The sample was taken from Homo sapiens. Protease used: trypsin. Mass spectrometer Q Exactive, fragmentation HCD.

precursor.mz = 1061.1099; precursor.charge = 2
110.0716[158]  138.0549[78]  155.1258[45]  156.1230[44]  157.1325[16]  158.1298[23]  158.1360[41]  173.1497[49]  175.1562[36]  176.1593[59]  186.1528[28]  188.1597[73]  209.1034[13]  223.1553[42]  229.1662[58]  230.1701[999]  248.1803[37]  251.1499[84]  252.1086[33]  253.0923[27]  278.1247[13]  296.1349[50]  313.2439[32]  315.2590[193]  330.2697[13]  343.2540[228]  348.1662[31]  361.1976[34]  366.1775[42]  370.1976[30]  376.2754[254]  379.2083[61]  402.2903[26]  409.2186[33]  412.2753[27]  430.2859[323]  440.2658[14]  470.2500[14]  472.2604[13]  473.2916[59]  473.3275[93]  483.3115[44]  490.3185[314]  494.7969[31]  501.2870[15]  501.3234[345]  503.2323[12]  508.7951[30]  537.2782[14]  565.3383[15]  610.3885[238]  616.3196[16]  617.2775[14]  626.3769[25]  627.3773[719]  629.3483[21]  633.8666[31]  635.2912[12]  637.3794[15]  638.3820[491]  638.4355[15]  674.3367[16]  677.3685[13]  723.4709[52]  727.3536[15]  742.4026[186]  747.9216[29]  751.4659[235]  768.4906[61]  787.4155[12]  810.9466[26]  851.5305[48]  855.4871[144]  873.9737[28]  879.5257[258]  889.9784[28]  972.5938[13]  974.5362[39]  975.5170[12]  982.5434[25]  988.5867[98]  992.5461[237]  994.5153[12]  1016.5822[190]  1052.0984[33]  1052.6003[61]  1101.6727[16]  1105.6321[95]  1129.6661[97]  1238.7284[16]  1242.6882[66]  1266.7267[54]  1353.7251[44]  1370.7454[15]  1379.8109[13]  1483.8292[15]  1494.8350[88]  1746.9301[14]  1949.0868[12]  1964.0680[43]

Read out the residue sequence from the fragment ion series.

The precursor at m/z 1061.1099 with charge 2+ has a neutral mass of 2120.205 Da.

y series, C-terminal end first, starting from the mass of water plus a proton (19.018):
y1 376.2754: +357.2576 = K(+229.16)
y2 490.3185: +114.0431 = N
y3 627.3773: +137.0588 = H
y4 742.4026: +115.0253 = D
y5 855.4871: +113.0845 = L/I
y6 992.5461: +137.0590 = H
y7 1105.6321: +113.0860 = L/I
y8 1242.6882: +137.0561 = H
y9 1370.7454: +128.0572 = Q
y10 1483.8292: +113.0838 = L/I
Gap between the last y ion and the whole peptide (MH+): 637.38 = an unread stretch

Beginning at a proton (1.007), read the b ions from the N-terminus:
b1 343.2540: +342.2467 = L/I with the terminal +229.16
b2 430.2859: +87.0319 = S
b3 501.3234: +71.0375 = A
b4 638.3820: +137.0586 = H
b5 751.4659: +113.0839 = L/I
b6 879.5257: +128.0598 = Q
b7 1016.5822: +137.0565 = H
b8 1129.6661: +113.0839 = L/I
b9 1266.7267: +137.0606 = H
b10 1379.8109: +113.0842 = L/I
b11 1494.8350: +115.0241 = D
Spacing between the final b ion and MH+ minus water: 608.37 = an unread stretch

The sequence assigned to this spectrum is (+229.16)-ISAHLQHLHLDHNK(+229.16), and its computed mass is 2120.201 Da. The masses do not tell L from I, so that choice is not read from the ladders.

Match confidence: 99%
Fragment matches:
230.1701 tag ion
627.3773 y3
638.3820 b4
501.3234 b3
430.2859 b2
490.3185 y2
879.5257 b6
376.2754 y1
610.3885 a4
992.5461 y6
751.4659 b5
343.2540 b1
315.2590 a1
1016.5822 b7
742.4026 y4
110.0716 Imm-H
855.4871 y5
988.5867 a7
1129.6661 b8
1105.6321 y7
473.3275 a3
1494.8350 b11
251.1499 internal-HL
1242.6882 y8
379.2083 internal-HLQ
1052.6003 precursor-NH3++
473.2916 y2-NH3
1266.7267 b9
723.4709 a5
296.1349 internal-SAH
851.5305 a6
483.3115 b3-H2O
1353.7251 y9-NH3
223.1553 internal-HL-CO
366.1775 internal-HLD
974.5362 y6-H2O
252.1086 internal-HN
409.2186 internal-SAHL
1052.0984 precursor-H2O++
633.8666 b9++
508.7951 b7++
747.9216 b11++
889.9784 y13++
253.0923 internal-DH
412.2753 b2-H2O
402.2903 a2
810.9466 y11++
1101.6727 a8
1238.7284 a9
1483.8292 y10
565.3383 b8++
1370.7454 y9
677.3685 y9-NH3++
209.1034 internal-AH
1379.8109 b10
278.1247 internal-SAH-H2O
503.2323 internal-HLDH
975.5170 y6-NH3